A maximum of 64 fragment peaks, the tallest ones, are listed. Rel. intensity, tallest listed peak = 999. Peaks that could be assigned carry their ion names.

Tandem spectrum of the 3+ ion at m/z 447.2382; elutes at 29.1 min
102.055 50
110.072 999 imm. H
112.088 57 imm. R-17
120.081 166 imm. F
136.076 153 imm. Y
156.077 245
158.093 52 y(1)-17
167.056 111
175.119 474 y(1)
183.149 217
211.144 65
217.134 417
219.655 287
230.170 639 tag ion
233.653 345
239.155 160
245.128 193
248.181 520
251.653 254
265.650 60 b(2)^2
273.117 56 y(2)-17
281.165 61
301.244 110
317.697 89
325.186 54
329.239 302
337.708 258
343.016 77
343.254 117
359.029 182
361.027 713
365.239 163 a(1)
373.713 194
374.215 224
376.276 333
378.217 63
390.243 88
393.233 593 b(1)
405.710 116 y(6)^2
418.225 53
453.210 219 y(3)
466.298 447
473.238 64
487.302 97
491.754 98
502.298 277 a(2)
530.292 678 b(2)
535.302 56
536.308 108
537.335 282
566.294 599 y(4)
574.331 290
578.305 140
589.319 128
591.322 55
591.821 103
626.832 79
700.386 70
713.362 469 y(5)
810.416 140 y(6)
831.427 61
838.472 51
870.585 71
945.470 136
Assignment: [+229.1629]-YHPFLYDR, confident
Modified residues: a TMT 6/10/11-plex tag on the N-terminus; Intensity explained: 42%; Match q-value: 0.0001; Neutral mass: 1338.693 Da

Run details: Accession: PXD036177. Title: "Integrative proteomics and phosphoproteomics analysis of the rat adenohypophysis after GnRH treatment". This one is from Rattus norvegicus. The sample: material: adenohypophysis; multiplexed conditions: negative control and GnRH (gonadorelin) treated. Digestion protease: trypsin. MS instrument: Q Exactive HF | fragmentation: HCD.